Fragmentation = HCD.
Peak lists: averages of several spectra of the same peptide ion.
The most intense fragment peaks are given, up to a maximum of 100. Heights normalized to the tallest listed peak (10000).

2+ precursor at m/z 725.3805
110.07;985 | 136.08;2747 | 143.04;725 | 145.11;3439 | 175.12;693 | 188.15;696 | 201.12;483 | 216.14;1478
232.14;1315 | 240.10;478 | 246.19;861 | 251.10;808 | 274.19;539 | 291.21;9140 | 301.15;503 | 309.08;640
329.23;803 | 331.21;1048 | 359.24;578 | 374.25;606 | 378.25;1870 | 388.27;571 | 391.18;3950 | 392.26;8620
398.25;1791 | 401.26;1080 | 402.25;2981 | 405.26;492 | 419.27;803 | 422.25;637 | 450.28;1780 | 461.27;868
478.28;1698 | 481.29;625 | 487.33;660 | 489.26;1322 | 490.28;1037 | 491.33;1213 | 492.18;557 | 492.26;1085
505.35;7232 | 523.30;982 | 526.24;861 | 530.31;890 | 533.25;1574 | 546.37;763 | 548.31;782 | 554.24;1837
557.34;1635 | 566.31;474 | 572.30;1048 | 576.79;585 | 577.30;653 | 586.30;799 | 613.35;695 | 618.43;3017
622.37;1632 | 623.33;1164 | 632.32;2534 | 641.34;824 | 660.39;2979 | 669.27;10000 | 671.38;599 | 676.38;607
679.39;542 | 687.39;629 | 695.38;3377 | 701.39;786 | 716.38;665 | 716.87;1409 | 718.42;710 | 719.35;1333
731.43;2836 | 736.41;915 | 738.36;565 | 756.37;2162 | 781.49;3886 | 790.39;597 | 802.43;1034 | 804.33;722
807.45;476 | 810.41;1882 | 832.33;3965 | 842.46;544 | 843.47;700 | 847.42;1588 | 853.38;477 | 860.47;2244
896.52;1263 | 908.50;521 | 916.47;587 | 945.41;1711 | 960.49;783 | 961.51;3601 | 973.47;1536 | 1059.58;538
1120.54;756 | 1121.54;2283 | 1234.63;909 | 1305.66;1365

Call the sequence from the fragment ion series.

At charge 2+, a precursor m/z of 725.3805 gives a neutral mass of 1448.746 Da.

Reading the y ions from the C-terminus, with water plus a proton (19.018) as the start:
y1 291.21: +272.19 = K(+144.10)
y2 392.26: +101.05 = T
y3 505.35: +113.09 = L/I
y4 618.43: +113.08 = L/I
y5 781.49: +163.06 = Y
y6 896.52: +115.03 = D
y7 1059.58: +163.06 = Y
Whole peptide (MH+) minus the last y ion: 390.17 = a mass that would fit D + M, after taking off the terminal +144.10

The b-ion series, read from the N-terminus, with a start of 1.007 (one proton):
b2 391.18: +390.17 = a mass that would fit D + M, after taking off the terminal +144.10
b3 554.24: +163.06 = Y
b4 669.27: +115.03 = D
b5 832.33: +163.06 = Y
b6 945.41: +113.08 = L/I
From the final b ion to the whole peptide (MH+ minus water): 486.33 = unidentified residues

That gives {390.17}YDYLLTK[iTRAQ4plex]; these steps do not settle the rest. Mass does not tell L from I, so L stands for either.

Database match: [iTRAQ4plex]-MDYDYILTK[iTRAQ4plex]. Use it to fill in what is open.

390.17 Da is [iTRAQ4plex]-MD, whose residues add up to 390.169.
Whole peptide: calculated 1448.746 Da, measured 1448.746.

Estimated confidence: 0.99
Peaks accounted for: 291.21 is y1 +K[iTRAQ4plex], 392.26 is y2 +T, 505.35 is y3 +L, 618.43 is y4 +I, 781.49 is y5 +Y, 896.52 is y6 +D, 1059.58 is y7 +Y, 391.18 is b2 +[iTRAQ4plex]-MD, 554.24 is b3 +Y, 669.27 is b4 +D, 832.33 is b5 +Y, 945.41 is b6 +I, 274.19 is y1-NH3, 374.25 is y2-H2O, 487.33 is y3-H2O, 526.24 is a3, 804.33 is a5, 716.38 is p-H2O++, 716.87 is p-NH3++, 136.08 is immonium Y, 145.11 is tag ion